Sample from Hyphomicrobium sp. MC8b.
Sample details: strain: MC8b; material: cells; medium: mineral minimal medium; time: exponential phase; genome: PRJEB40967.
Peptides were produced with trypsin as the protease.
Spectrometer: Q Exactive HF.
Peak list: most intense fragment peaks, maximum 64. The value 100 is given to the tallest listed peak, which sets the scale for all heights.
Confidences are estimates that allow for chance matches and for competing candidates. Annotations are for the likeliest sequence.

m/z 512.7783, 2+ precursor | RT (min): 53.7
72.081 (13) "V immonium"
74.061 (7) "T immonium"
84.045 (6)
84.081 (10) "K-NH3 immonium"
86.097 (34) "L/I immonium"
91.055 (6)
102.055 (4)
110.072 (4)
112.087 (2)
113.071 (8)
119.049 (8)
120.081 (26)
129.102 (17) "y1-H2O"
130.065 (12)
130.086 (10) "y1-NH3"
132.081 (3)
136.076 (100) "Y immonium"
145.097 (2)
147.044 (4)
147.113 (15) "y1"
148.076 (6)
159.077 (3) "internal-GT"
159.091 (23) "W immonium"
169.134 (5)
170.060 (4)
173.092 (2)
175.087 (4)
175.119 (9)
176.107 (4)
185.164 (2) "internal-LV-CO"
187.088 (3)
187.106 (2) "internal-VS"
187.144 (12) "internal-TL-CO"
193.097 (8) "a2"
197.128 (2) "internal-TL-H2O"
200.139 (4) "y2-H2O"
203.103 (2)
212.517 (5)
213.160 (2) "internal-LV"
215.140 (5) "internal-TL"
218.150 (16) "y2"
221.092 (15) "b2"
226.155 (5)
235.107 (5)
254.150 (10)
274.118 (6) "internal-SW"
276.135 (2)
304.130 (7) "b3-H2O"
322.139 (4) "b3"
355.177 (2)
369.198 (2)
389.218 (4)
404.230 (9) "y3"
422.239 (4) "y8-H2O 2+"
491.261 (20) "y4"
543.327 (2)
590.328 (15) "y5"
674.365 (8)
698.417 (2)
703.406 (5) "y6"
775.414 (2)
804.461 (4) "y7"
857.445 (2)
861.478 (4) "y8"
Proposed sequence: YGTLVSWAK
Estimated confidence: 99%
Modified residues: none; Molecular formula: C49H73N11O13; Precursor error: +3.0 ppm; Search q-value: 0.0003; Order not shown by the fragments: none